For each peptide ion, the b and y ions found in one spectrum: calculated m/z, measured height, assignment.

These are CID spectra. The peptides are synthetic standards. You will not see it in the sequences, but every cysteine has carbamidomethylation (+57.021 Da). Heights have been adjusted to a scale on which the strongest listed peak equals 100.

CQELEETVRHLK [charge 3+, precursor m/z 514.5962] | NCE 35
147.113	1	y1
199.132	2	y3^2
260.197	3	y2
277.182	1	y4^2
289.096	9	b2
377.240	10	y6^2
397.256	3	y3
418.139	8	b3
441.761	17	y7^2
506.283	42	y8^2
531.223	2	b4
562.825	43	y9^2
573.266	3	b9^2
627.346	100	y10^2
641.796	11	b10^2
652.425	2	y5
660.266	4	b5
691.375	9	y11^2
698.338	22	b11^2
753.473	4	y6
789.308	1	b6
882.516	2	y7
890.356	1	b7
989.424	1	b8
1011.558	1	y8
1124.642	1	y9
1145.526	1	b9
1282.584	1	b10

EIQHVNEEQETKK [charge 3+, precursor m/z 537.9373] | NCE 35
188.631	2	y3^2
243.134	5	b2
253.153	4	y4^2
275.208	3	y2
317.182	21	y5^2
361.185	3	b6^2
371.193	5	b3
376.255	12	y3
381.703	34	y6^2
425.706	4	b7^2
446.225	11	y7^2
490.228	13	b8^2
503.246	39	y8^2
505.298	46	y4
508.251	21	b4
552.780	32	y9^2
607.320	4	b5
621.310	100	y10^2
633.357	28	y5
669.302	10	b11^2
685.339	99	y11^2
721.363	9	b6
733.350	51	b12^2
741.881	15	y12^2
762.399	10	y6
850.405	6	b7
891.442	3	y7
979.448	5	b8
1005.485	1	y8
1104.553	1	y9
1107.506	1	b9
1236.549	1	b10
1241.612	1	y10
1337.597	2	b11

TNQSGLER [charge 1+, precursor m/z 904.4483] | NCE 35
304.162	2	y2
344.156	18	b3
417.246	6	y3
431.188	14	b4
474.267	77	y4
488.210	18	b5
561.299	81	y5
601.294	46	b6
689.358	69	y6
730.337	60	b7
803.401	100	y7

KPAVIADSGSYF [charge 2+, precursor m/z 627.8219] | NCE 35
226.155	3	b2
297.192	3	b3
329.150	44	y2
348.208	1	b7^2
391.724	1	b8^2
396.261	56	b4
416.182	3	y3
420.235	1	b9^2
463.751	4	b10^2
473.203	7	y4
509.345	47	b5
545.282	65	b11^2
560.235	15	y5
580.382	26	b6
675.262	12	y6
695.409	33	b7
746.299	31	y7
782.441	13	b8
839.462	16	b9
859.383	48	y8
926.494	100	b10
958.452	16	y9
1029.489	3	y10
1089.557	93	b11
1126.542	1	y11

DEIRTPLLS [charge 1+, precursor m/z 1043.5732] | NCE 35
332.218	1	y3
358.161	1	b3
429.271	2	y4
514.262	7	b4
530.318	1	y5
615.310	5	b5
686.420	2	y6
712.362	2	b6
799.504	100	y7
825.446	5	b7
928.546	58	y8
938.531	41	b8